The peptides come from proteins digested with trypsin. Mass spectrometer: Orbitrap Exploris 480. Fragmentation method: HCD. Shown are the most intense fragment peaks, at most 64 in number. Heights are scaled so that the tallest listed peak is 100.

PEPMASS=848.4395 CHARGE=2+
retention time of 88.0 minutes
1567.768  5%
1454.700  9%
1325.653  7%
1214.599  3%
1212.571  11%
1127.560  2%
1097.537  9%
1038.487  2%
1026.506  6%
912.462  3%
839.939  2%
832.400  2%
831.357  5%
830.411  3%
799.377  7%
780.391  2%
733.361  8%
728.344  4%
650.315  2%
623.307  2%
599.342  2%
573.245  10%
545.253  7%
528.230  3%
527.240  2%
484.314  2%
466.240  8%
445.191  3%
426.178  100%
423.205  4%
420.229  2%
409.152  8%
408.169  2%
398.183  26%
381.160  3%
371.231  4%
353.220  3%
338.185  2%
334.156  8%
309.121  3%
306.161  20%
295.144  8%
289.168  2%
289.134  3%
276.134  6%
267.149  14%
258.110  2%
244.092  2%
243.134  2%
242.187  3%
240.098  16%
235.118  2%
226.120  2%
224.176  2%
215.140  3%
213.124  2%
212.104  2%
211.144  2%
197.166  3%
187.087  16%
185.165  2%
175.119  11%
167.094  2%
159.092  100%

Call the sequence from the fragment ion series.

From precursor m/z 848.4395 and charge 2+, the neutral mass comes to 1694.864 Da.

The y ions, taken from the C-terminus, build up from water plus a proton (19.018):
y1 175.119: +156.101 = R
y2 338.185: +163.066 = Y
y3 466.240: +128.055 = Q
y5 728.344: +262.104 = a gap, perhaps D + F
y6 799.377: +71.033 = A
y7 912.462: +113.085 = L/I
y8 1026.506: +114.044 = N
y9 1097.537: +71.031 = A
y10 1212.571: +115.034 = D
y11 1325.653: +113.082 = L/I
y12 1454.700: +129.047 = E
y13 1567.768: +113.068 = L/I
The gap from the last y ion to the whole peptide (MH+) is 128.10, which corresponds to K

With a proton (1.007) as the starting point, the b ladder from the N-terminus reads:
b2 242.187: +241.180 = a gap, perhaps K + L/I
b3 371.231: +129.044 = E
b4 484.314: +113.083 = L/I
b5 599.342: +115.028 = D

The steps fix KLELDANLA(262.104 Da)QYR, where a mass stands for residues that they leave open. I and L are not distinguished.

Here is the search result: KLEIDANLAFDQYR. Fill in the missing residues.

262.104 = FD (calculated 262.095)
Peptide mass: 1694.863 Da (calculated).

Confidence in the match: very strong
Fragment assignments:
ion	m/z
y(1)	175.119
b(2)-18	224.176
b(2)	242.187
y(2)	338.185
b(3)-18	353.220
b(3)	371.231
y(3)	466.240
b(4)	484.314
b(5)	599.342
y(5)	728.344
y(6)	799.377
prec-17^2	839.939
y(7)	912.462
y(8)	1026.506
y(9)	1097.537
y(10)	1212.571
y(11)	1325.653
y(12)	1454.700
y(13)	1567.768